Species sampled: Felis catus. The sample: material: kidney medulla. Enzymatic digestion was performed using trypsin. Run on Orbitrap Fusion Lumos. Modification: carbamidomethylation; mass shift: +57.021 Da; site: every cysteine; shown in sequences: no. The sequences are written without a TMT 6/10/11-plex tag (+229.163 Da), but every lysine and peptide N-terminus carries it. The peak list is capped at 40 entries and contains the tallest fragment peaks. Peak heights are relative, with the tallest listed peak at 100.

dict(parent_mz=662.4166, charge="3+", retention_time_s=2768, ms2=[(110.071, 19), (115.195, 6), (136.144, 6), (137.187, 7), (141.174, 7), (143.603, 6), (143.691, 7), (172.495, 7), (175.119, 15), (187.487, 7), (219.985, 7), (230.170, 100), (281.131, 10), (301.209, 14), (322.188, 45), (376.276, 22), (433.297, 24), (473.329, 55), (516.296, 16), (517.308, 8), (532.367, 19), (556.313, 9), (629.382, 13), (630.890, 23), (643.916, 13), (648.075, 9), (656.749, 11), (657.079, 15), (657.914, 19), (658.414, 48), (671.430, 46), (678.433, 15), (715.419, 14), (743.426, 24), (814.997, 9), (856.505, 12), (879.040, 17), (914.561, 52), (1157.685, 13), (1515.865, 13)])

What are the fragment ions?
376.276 = y1 +K | 473.329 = y2 +P | 671.430 = y4 +PT | 301.209 = b1 +A | 516.296 = b3 +SQ | 629.382 = b4 +L | 743.426 = b5 +N | 856.505 = b6 +I | 657.914 = b8^2+ +TK | 656.749 = p-NH3^3+ | 230.170 = intact tag | 657.079 = p-NH3^3+ isotope

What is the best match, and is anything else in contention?
ASQLNITKPTPK (99%)

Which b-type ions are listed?
b1, b3, b4, b5, b6 and b8.

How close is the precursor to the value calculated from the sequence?
Against the calculated m/z of 662.4169, the error is -0.5 ppm.